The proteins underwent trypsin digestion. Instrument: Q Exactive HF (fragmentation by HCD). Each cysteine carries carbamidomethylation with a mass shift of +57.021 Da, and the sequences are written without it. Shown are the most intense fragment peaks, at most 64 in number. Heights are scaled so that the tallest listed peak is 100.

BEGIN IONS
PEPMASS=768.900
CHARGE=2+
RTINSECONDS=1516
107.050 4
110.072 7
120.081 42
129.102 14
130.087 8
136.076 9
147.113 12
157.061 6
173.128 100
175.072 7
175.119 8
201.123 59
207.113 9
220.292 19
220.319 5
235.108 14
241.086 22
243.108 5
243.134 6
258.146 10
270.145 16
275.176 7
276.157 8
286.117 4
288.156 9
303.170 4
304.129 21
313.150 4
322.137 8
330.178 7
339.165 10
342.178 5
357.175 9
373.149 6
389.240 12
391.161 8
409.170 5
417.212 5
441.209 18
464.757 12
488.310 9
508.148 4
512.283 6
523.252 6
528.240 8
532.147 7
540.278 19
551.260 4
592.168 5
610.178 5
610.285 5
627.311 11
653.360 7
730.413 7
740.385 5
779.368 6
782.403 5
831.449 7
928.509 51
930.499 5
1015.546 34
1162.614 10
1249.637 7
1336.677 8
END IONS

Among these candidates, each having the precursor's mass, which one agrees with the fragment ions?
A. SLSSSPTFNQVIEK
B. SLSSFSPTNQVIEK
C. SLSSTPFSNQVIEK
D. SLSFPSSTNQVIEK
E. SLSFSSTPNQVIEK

SLSSFSPTNQVIEK, listed as B. Matched b and y ions stand at 10 for A, 14 for B, 10 for C, 10 for D and 12 for E.

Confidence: confident
Matched peaks:
ion	m/z
imm. F	120.081
y1-H2O	129.102
y1-NH3	130.087
y1	147.113
internal-SS-H2O	157.061
a2	173.128
internal-SS	175.072
b2	201.123
internal-SF-CO	207.113
internal-SF	235.108
internal-NQ	243.108
internal-IE	243.134
y2-H2O	258.146
b3-H2O	270.145
y2	276.157
b3	288.156
internal-SSF-H2O	304.129
internal-PTN	313.150
internal-SSF	322.137
internal-NQV	342.178
b4-H2O	357.175
y3	389.240
internal-SSFS	409.170
internal-PTNQ	441.209
y8++	464.757
y4	488.310
internal-PTNQV	540.278
internal-PTNQVI	653.360
y6	730.413
y7	831.449
y8	928.509
y9	1015.546
y10	1162.614
y11	1249.637
y12	1336.677